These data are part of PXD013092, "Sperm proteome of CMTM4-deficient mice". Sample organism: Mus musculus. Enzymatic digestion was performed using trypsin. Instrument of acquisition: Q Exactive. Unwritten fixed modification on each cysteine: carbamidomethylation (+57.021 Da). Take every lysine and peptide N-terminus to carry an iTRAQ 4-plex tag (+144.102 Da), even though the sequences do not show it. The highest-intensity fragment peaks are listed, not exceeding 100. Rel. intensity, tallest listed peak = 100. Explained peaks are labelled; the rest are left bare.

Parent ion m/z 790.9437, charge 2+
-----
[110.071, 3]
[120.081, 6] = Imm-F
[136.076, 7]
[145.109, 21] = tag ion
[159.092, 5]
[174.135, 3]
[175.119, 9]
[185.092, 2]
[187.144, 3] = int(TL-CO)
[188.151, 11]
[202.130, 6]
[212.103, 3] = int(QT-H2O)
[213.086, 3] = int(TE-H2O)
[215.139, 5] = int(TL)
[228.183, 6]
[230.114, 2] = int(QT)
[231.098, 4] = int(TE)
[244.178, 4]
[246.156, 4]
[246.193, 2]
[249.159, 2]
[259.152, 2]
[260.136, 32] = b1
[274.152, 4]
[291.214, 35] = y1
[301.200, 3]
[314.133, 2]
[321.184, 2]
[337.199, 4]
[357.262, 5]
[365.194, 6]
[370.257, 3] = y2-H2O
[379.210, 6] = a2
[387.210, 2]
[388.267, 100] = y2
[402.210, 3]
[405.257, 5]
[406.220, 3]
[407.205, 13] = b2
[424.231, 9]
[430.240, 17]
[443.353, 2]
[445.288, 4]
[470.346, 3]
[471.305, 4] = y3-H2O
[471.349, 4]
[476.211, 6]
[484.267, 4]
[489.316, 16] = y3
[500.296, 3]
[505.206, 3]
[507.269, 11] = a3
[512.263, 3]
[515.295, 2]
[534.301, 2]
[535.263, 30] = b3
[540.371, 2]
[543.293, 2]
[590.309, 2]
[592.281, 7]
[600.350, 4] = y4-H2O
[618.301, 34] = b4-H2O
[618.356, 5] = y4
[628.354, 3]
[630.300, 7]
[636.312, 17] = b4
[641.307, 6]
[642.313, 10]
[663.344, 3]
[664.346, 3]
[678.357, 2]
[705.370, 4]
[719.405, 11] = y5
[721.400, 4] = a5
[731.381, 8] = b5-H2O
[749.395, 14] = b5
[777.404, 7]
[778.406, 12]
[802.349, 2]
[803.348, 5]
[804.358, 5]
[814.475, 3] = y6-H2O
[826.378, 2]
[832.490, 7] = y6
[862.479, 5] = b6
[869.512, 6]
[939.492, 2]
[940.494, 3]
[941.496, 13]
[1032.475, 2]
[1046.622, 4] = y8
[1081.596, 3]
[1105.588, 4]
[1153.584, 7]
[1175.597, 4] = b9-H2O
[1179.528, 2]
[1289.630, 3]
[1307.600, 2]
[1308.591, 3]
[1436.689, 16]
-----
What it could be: {"DFQTLLTETPK": 0.99}
Formula: C66[13C]6H117N15[15N]2O22
Precursor mass error: +1.7 ppm
Explained intensity: 56%
Backbone bonds with an ion: 10 of 10
Protein: Prominin-1 (Prom1, O54990)
Location: 201-211
Taxon: Mus musculus